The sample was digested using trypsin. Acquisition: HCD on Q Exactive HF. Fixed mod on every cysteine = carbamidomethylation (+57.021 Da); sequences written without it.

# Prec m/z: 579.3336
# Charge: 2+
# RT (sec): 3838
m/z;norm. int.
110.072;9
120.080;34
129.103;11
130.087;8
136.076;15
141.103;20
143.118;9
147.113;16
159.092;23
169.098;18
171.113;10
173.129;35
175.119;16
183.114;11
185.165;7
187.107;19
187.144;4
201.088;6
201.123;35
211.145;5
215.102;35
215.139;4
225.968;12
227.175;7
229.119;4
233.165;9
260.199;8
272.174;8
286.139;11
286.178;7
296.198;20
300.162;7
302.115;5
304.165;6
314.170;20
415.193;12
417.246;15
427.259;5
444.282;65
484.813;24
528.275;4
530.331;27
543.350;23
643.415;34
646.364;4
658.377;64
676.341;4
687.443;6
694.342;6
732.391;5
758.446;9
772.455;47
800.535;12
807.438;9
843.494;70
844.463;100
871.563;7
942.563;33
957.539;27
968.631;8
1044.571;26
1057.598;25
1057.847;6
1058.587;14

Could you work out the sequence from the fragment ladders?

For precursor m/z 579.3336 and charge 2+: neutral mass 1156.653 Da.

From a start of water plus a proton (19.018), the y ions read from the C-terminal end:
y1 147.113: +128.095 = K
y2 260.199: +113.086 = L/I
y4 444.282: +184.083 = tentatively P + S, order unknown
y5 543.350: +99.068 = V
y6 658.377: +115.027 = D
y7 844.463: +186.086 = W
y8 957.539: +113.076 = L/I
y9 1044.571: +87.032 = S
Step from the final y ion to the whole peptide (MH+): 113.09 = L/I

So far the sequence reads LSLWDV<gap 184.083>LK, with masses in place of the unread parts. Any L could be I.

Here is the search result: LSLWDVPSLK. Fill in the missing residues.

184.083 Da is PS, whose residues add up to 184.085.
The whole peptide comes to 1156.649 Da, against 1156.653 measured.

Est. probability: 99%
Annotated peaks: y1 at 147.113, y2 at 260.199, y4 at 444.282, y5 at 543.350, y6 at 658.377, y7 at 844.463, y8 at 957.539, y9 at 1044.571, b2 at 201.123, y1-H2O at 129.103, y1-NH3 at 130.087, y4-NH3 at 427.259, b2-H2O at 183.114, b3-H2O at 296.198, a2 at 173.129, int. WD at 302.115, imm W at 159.092
Looks chimeric with: VDVAELLLER/2 at m/z 578.83, with y1 at 175.119, b2 at 215.102, b3 at 314.170, y3 at 417.246, y4 at 530.331, y5 at 643.415, y6 at 772.455, y7 at 843.494, y8 at 942.563